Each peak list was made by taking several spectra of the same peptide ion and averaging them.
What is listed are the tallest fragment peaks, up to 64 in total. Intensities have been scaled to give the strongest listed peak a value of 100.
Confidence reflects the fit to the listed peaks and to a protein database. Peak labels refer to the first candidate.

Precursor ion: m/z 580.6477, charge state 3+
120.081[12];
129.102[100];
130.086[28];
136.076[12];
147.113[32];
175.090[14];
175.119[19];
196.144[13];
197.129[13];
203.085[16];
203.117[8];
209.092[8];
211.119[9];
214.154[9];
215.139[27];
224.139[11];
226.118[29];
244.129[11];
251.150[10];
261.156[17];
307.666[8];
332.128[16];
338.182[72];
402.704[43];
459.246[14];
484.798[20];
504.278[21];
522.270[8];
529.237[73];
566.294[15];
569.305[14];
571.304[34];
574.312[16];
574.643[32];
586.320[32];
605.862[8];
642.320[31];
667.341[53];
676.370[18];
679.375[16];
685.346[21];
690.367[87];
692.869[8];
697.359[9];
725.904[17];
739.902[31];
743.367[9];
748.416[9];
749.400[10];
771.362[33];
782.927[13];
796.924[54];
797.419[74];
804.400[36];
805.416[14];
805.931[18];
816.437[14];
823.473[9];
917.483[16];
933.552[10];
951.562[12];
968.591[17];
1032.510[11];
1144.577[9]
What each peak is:
- y1-H2O+, 129.102
- b12++, 690.367
- b14++, 797.419
- b5+, 529.237
- b7+, 771.362
- precursor-H2O+++, 574.643
- y1+, 147.113
- b6+, 642.320
- b13++, 739.902
- y1-NH3+, 130.086
- b10++, 569.305
- y8-H2O+, 951.562
- y2-H2O+, 244.129
- a7+, 743.367
- b2-NH3+, 211.119
ID: ARGEDIEPLRLEVN[Deamidated]K (99%)
Modified residues: deamidation on N14 | Share of listed intensity explained: 39% | Protein match: Serine--tRNA ligase (serS, P0A8L1) | Residues: 63-77 | Residues whose order the peaks leave open: A1-D5, P8-R10, L11-E12

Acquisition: Sample species: Escherichia coli. Fragmented using HCD.